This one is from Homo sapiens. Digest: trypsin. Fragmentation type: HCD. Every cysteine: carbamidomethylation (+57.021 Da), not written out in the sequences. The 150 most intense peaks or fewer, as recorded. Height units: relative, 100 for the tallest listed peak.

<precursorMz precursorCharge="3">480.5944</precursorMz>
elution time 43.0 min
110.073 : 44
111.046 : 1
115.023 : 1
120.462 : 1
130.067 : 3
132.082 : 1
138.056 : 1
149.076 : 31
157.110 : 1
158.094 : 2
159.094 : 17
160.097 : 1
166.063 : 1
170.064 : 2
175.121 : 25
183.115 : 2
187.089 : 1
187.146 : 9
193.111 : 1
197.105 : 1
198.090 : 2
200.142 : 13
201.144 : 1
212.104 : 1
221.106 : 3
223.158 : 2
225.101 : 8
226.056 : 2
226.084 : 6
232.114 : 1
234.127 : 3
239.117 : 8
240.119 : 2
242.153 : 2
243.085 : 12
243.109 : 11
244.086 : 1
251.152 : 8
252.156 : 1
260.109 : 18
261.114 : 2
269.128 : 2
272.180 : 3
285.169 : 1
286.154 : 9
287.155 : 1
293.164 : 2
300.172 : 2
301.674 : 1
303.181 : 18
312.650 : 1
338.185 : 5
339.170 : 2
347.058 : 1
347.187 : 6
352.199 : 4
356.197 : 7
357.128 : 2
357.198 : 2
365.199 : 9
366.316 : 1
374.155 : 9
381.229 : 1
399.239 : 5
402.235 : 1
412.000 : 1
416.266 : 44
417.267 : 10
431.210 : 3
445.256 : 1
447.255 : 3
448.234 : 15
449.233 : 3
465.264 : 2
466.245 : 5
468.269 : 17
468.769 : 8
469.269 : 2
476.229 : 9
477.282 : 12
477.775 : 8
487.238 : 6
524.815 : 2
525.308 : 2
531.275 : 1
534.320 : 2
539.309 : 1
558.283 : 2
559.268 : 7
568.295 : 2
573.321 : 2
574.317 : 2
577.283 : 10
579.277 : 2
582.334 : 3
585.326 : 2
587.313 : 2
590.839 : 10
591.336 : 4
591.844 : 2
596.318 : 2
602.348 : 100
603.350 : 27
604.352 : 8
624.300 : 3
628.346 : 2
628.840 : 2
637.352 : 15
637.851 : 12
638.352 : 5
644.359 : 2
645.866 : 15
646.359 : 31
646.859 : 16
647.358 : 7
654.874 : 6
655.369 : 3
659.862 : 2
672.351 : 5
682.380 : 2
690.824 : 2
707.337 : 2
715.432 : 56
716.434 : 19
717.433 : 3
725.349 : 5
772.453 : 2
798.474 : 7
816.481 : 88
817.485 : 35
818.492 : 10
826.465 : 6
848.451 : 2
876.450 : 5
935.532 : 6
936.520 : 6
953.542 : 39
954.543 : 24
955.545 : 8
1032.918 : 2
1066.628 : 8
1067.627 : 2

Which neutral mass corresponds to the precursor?
1438.761 Da [(m/z − 1.00728) × 3].

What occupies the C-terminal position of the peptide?
R, arginine.

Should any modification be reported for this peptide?
Negative.

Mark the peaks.
602.348 = y4; 816.481 = y6; 715.432 = y5; 110.073 = immonium H; 416.266 = y3; 953.542 = y7; 817.485 = y6 isotope; 646.359 = y10-NH3(2+); 603.350 = y4 isotope; 175.121 = y1; 954.543 = y7 isotope; 716.434 = y5 isotope; 260.109 = b2; 303.181 = y2; 159.094 = immonium W; 468.269 = y7-H2O(2+); 646.859 = y10-NH3(2+) isotope; 645.866 = y10-H2O(2+); 243.085 = b2-NH3; 417.267 = y3 isotope; 818.492 = y6 2nd isotope; 590.839 = y9(2+); 365.199 = internal NLH; 374.155 = b3; 286.154 = y2-NH3; 1066.628 = y8; 251.152 = internal LH; 468.769 = y7-H2O(2+) isotope; 239.117 = internal HT; 604.352 = y4 2nd isotope; 955.545 = y7 2nd isotope; 356.197 = internal QNL; 798.474 = y6-H2O; 647.358 = y10-NH3(2+) 2nd isotope; 936.520 = y7-NH3; 487.238 = b4; 654.874 = y10(2+); 935.532 = y7-H2O; 399.239 = y3-NH3; 725.349 = b6; 466.245 = internal NLHT; 591.336 = y9(2+) isotope; 352.199 = internal LHT; 717.433 = y5 2nd isotope; 272.180 = internal LW-CO; 624.300 = b5; 221.106 = internal HT-H2O; 585.326 = y4-NH3; 158.094 = y1-NH3; 223.158 = internal LH-CO; 293.164 = y4-NH3(2+); 357.198 = internal QNL isotope; 469.269 = y7-H2O(2+) 2nd isotope; 524.815 = y8-H2O(2+); 1067.627 = y8 isotope; 242.153 = internal LQ; 261.114 = b2 isotope; 240.119 = internal HT isotope; 707.337 = b6-H2O; 300.172 = internal LW; 357.128 = b3-NH3; 525.308 = y8-NH3(2+); 160.097 = immonium W isotope; 285.169 = y2-H2O; 301.674 = y4(2+); 252.156 = internal LH isotope; 287.155 = y2-NH3 isotope; 312.650 = b5(2+); 244.086 = b2-NH3 isotope; 232.114 = a2; 157.110 = y1-H2O

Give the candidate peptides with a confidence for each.
MQNLHTLWLQR (prob. 99%)